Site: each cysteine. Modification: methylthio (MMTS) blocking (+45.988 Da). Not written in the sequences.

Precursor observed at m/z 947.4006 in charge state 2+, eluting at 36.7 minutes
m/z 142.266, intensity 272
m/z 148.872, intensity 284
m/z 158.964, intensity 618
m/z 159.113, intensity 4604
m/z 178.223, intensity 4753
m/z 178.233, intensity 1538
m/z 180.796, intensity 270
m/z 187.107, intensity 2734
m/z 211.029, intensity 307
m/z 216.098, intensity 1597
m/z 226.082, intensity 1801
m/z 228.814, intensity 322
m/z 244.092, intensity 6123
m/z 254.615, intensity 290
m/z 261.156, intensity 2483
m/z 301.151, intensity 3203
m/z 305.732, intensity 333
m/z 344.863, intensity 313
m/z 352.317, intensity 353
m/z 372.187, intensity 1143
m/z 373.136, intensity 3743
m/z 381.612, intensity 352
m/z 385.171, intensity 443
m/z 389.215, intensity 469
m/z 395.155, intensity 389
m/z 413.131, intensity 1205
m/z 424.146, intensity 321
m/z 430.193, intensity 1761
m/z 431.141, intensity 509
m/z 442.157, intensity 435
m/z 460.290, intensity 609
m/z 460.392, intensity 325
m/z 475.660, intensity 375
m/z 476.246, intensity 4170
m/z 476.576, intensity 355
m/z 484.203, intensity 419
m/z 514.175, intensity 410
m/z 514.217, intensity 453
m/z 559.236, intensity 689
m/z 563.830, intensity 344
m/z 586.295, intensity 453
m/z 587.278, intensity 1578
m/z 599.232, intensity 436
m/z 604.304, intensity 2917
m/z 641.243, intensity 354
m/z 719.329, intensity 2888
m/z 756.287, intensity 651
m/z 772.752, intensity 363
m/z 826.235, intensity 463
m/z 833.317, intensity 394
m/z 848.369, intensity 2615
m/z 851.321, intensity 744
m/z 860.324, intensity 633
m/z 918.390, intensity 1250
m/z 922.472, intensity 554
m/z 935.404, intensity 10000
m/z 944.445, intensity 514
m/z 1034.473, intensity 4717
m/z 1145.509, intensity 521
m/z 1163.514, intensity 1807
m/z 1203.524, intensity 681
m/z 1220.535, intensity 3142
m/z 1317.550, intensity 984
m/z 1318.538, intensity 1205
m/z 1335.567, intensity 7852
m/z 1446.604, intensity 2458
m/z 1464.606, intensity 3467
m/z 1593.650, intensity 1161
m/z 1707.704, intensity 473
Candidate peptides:
1) SVNEEN(deam)GEVSEDQSQNK [99%]
Modifications: deamidation on N6; Intensity explained: 79%; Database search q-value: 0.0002; Neutral mass: 1892.787 Da; Order taken from the database: S1-V2, N16-K17
Assigned peaks: 261.156 (y2+) | 389.215 (y3+) | 476.246 (y4+) | 604.304 (y5+) | 719.329 (y6+) | 848.369 (y7+) | 935.404 (y8+) | 1034.473 (y9+) | 1163.514 (y10+) | 1220.535 (y11+) | 1335.567 (y12+) | 1464.606 (y13+) | 1593.650 (y14+) | 1707.704 (y15+) | 187.107 (b2+) | 301.151 (b3+) | 430.193 (b4+) | 559.236 (b5+) | 860.324 (b8+) | 372.187 (y3-NH3+) | 586.295 (y5-H2O+) | 587.278 (y5-NH3+) | 1145.509 (y10-H2O+) | 1317.550 (y12-H2O+) | 1318.538 (y12-NH3+) | 1446.604 (y13-H2O+) | 159.113 (a2+) | 216.098 (internal QS) | 226.082 (internal NE-H2O) | 244.092 (internal NE) | 373.136 (internal NEE) | 431.141 (internal EEN(deam)G)

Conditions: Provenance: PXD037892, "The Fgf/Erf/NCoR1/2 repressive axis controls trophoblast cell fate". Organism: Mus musculus. enzyme=trypsin. Precursors were fragmented using HCD.